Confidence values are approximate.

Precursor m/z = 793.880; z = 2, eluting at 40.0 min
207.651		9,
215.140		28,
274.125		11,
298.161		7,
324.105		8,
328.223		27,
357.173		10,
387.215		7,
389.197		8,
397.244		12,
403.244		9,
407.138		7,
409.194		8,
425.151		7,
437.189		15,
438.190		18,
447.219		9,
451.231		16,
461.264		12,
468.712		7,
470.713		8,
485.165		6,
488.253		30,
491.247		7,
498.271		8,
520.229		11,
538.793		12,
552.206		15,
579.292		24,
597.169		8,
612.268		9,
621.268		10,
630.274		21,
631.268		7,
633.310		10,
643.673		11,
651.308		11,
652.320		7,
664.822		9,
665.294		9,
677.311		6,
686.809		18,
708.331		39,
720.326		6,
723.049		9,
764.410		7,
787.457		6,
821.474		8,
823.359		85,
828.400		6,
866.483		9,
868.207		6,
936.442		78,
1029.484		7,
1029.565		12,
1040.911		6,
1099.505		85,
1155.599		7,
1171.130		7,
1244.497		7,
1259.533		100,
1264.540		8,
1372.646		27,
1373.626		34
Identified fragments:
m/z 451.231: y3 +FER
m/z 579.292: y4 +Q
m/z 708.331: y5 +E
m/z 823.359: y6 +D
m/z 936.442: y7 +I
m/z 1099.505: y8 +Y
m/z 1259.533: y9 +C(cam)
m/z 630.274: y9++
m/z 1372.646: y10 +I
m/z 686.809: y10++
m/z 215.140: b2 +TI
m/z 328.223: b3 +I
m/z 488.253: b4 +C(cam)
m/z 651.308: b5 +Y
m/z 764.410: b6 +I
m/z 621.268: y9-H2O++
m/z 633.310: b5-H2O
m/z 437.189: int(IC(cam)Y)
Best candidate: TIIC(cam)YIDEQFER (99%)
Modified residues: carbamidomethylation on C4
Share of listed intensity explained: 60%
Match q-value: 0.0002
Stretches of unproven order: T1-I2, F10-R12

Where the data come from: In terms of species, the sample is from Ovis aries. The proteins had been digested by trypsin. The instrument in this experiment was timsTOF Pro.